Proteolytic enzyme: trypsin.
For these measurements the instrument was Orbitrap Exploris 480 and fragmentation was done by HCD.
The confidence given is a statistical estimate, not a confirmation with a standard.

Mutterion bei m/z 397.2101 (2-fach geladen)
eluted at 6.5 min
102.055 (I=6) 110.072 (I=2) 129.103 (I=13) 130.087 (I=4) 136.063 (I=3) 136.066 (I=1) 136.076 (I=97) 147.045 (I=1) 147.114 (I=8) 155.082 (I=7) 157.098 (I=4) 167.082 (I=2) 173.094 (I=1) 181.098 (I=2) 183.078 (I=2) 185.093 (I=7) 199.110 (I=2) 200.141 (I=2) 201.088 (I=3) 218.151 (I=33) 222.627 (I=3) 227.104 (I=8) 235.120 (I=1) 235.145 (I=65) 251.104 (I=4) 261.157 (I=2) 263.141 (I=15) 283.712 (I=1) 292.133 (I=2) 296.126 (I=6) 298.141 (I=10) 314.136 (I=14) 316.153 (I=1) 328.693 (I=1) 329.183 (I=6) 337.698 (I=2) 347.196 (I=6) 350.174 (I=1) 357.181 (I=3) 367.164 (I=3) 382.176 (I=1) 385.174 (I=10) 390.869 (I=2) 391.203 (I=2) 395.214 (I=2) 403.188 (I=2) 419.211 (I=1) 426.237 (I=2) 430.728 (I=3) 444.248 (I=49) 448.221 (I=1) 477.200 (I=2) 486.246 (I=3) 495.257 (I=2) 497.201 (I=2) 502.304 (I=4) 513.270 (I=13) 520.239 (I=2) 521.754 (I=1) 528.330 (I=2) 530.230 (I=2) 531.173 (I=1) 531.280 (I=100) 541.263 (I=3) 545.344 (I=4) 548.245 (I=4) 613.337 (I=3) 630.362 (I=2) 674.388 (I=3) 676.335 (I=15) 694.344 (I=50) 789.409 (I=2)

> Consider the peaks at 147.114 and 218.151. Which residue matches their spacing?
For a gap of 71.037, the match is alanine (A), with residue mass 71.037.

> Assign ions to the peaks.
531.280 is y5; 136.076 is Y immonium; 235.145 is a2; 694.344 is y6; 444.248 is y4; 218.151 is y2; 263.141 is b2; 676.335 is y6-H2O; 314.136 is int SPE; 513.270 is y5-H2O; 129.103 is y1-H2O; 385.174 is int SPEA; 298.141 is int PEA; 227.104 is int PE; 147.114 is y1; 185.093 is int SP; 296.126 is int SPE-H2O; 102.055 is E immonium; 329.183 is y3-H2O; 347.196 is y3; 251.104 is int YS; 130.087 is y1-NH3; 157.098 is int SP-CO; 201.088 is int EA; 222.627 is y4^2; 183.078 is int EA-H2O; 426.237 is y4-H2O; 199.110 is int PE-CO; 200.141 is y2-H2O; 477.200 is int YSPE; 167.082 is int SP-H2O; 173.094 is int EA-CO; 350.174 is b3

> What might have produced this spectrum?
VYSPEAK - very strong